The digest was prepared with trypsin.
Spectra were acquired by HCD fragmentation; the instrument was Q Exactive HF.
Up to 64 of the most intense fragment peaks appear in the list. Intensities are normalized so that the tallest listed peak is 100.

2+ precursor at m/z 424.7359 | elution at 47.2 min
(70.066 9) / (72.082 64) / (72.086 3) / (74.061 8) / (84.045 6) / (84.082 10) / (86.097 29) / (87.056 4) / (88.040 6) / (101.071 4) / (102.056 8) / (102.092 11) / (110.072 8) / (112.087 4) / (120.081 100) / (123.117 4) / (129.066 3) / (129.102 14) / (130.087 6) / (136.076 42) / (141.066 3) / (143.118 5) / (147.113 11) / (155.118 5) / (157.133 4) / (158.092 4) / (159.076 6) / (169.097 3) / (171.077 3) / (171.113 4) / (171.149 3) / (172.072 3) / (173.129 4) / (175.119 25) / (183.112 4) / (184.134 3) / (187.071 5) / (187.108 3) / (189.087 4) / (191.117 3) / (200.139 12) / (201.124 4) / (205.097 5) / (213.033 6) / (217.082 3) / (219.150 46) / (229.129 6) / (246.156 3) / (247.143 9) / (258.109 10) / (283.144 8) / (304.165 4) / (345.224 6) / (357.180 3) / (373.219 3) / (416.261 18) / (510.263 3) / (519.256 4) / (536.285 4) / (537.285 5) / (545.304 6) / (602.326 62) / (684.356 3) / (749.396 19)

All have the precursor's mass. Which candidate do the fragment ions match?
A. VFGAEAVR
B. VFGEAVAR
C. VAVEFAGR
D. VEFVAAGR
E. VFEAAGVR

The answer is B. Matched b and y ions stand at 7 for A, 9 for B, 3 for C, 2 for D and 4 for E.

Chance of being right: 99%
Explained peaks: 175.119 -> y1, 246.156 -> y2, 345.224 -> y3, 416.261 -> y4, 545.304 -> y5, 602.326 -> y6, 749.396 -> y7, 247.143 -> b2, 304.165 -> b3, 158.092 -> y1-NH3, 219.150 -> a2, 143.118 -> int(AV-CO), 159.076 -> int(GE-CO), 171.113 -> int(AV), 187.071 -> int(GE), 205.097 -> int(FG), 258.109 -> int(GEA), 357.180 -> int(GEAV), 72.082 -> Imm-V, 84.045 -> Imm-E-H2O, 102.056 -> Imm-E, 112.087 -> Imm-R-NH3, 120.081 -> Imm-F